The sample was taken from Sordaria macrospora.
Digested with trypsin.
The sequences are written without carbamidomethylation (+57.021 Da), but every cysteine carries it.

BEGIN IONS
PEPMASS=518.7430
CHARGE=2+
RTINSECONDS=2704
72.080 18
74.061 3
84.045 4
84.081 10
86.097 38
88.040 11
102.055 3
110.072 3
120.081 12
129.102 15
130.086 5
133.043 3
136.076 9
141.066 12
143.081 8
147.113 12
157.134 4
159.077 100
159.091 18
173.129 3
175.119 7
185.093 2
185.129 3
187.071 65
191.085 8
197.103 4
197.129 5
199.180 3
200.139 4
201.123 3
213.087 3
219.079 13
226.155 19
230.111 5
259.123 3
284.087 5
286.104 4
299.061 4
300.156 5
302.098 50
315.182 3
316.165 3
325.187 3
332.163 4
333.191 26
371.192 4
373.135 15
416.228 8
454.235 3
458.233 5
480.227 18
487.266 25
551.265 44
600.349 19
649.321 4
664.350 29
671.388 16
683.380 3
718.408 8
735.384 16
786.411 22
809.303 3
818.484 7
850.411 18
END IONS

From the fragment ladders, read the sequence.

Neutral mass 1035.471 Da (precursor m/z 518.7430, 2+).

Stepping through the y ions from the C-terminus, beginning from water plus a proton (19.018):
y1 147.113: +128.095 = K
y2 333.191: +186.078 = W
y3 480.227: +147.036 = M(+15.99)
y4 551.265: +71.038 = A
y5 664.350: +113.085 = L/I
y6 735.384: +71.034 = A
y7 850.411: +115.027 = D
Spacing between the final y ion and MH+: 186.07 = possibly W, or A + D, or E + G

Starting from a proton (1.007), the b series reads from the N-terminus:
b ion 187.071: +186.064 = possibly W, or A + D, or E + G
b ion 302.098: +115.027 = D
b ion 373.135: +71.037 = A

Together the steps give <gap 186.064>DALAM[Oxidation]WK, with each open stretch written as its mass. L = Leu or Ile.

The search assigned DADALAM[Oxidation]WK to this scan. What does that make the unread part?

DA weighs 186.064, for the gap of 186.064.
Its calculated mass is 1035.470 Da, and the precursor gives 1035.471.

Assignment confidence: firm, 99%
Explained peaks: 147.113 = y(1); 333.191 = y(2); 480.227 = y(3); 551.265 = y(4); 664.350 = y(5); 735.384 = y(6); 850.411 = y(7); 187.071 = b(2); 302.098 = b(3); 373.135 = b(4); 129.102 = y(1)-H2O; 130.086 = y(1)-NH3; 315.182 = y(2)-H2O; 316.165 = y(2)-NH3; 416.228 = y(3)-CH4SO; 487.266 = y(4)-CH4SO; 600.349 = y(5)-CH4SO; 671.388 = y(6)-CH4SO; 786.411 = y(7)-CH4SO; 284.087 = b(3)-H2O; 88.040 = a(1); 159.077 = a(2); 157.134 = int(AL-CO); 185.129 = int(AL); 191.085 = int(AM[Oxidation]-CO); 219.079 = int(AM[Oxidation]); 300.156 = int(DAL); 332.163 = int(LAM[Oxidation]); 371.192 = int(ADAL); 84.081 = imm K-NH3; 86.097 = imm L/I; 159.091 = imm W